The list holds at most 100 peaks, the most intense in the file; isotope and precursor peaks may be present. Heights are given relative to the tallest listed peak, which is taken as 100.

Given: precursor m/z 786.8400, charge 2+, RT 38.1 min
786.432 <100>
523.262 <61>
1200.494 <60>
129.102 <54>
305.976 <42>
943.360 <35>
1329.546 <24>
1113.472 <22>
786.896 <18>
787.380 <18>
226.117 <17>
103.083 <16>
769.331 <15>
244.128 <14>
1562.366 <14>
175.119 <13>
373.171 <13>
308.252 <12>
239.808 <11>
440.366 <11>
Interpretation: DKESGIC[+71.0371]MDSGGFR
Estimated confidence: probable
PTMs: propionamide on C7
Calculated mass: 1571.6708 Da
Mass error: -3.4 ppm
Explained intensity: 48%
Source protein: Secernin-2 (SCRN2, Q96FV2)
Location: 271-284
Organism: Homo sapiens
Labelled peaks: 175.119 is y1; 226.117 is b2-H2O; 244.128 is b2; 373.171 is b3; 523.262 is y5; 769.331 is y7; 943.360 is y8; 1113.472 is y10; 1200.494 is y11; 1329.546 is y12

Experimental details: Organism of origin: Homo sapiens. Experimental condition: run type: fraction series; material: kidney cortex biopsy, pooled; fraction: gel slice 15. The protein sample was treated with trypsin for digestion. The measurements were made on Q Exactive HF.